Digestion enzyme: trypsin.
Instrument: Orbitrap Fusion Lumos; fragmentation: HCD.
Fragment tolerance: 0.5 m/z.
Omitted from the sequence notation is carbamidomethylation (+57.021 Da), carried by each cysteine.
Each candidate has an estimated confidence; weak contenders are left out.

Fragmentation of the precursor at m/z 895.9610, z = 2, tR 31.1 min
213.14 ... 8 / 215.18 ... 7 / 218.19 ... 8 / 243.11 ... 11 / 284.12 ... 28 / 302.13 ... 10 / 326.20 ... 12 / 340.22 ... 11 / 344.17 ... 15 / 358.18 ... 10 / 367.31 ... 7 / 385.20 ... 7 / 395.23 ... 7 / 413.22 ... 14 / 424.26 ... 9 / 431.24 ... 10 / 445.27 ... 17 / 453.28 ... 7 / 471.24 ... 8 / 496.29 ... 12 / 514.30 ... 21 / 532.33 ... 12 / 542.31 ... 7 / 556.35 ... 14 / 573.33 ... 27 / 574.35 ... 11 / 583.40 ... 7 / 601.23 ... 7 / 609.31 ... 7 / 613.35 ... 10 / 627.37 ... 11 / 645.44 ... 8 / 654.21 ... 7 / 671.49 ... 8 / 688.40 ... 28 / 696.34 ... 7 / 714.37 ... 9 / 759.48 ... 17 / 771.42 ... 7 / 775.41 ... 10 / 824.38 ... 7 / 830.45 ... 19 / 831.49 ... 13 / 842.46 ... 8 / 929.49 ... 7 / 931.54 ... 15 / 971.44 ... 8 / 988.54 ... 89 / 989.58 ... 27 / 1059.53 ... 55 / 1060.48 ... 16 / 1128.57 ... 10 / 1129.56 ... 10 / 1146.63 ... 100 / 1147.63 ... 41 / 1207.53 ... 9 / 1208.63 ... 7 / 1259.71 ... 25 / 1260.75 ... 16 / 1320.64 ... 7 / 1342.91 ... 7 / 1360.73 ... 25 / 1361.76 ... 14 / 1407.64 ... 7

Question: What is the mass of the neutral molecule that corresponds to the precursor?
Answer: 1789.907 Da. Working: subtract the proton mass 1.00728 from the m/z, then multiply by 2.

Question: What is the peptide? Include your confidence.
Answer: TSLETLSAGTAADQNIAK [0.99]

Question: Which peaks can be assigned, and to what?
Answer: y2 (218.19), b3-18 (284.12), b3 (302.13), b4-18 (413.22), b4 (431.24), y4 (445.27), b5-18 (514.30), b5 (532.33), y5-17 (556.35), y5 (573.33), y5 M+1 (574.35), b6-18 (627.37), b6 (645.44), y6-17 (671.49), y6 (688.40), b7-18 (714.37), y7 (759.48), a8 (775.41), y8 (830.45), b9-18 (842.46), y9 (931.54), y10-17 (971.44), y10 (988.54), y10 M+1 (989.58), y11 (1059.53), y11 M+1 (1060.48), y12-18 (1128.57), y12-17 (1129.56), y12 (1146.63), y12 M+1 (1147.63), y13 (1259.71), y13 M+1 (1260.75), y14 (1360.73), y14 M+1 (1361.76)

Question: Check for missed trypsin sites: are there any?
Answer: No.

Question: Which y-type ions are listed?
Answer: y2, y4, y5, y6, y7, y8, y9, y10, y11, y12, y13 and y14.

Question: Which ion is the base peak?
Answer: The peak at m/z 1146.63 belongs to y12, i.e. the last 12 residues (SAGTAADQNIAK), charge 1+.

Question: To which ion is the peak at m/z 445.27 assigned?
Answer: The signal at m/z 445.27 corresponds to y4, namely the last 4 residues (NIAK), charge 1+.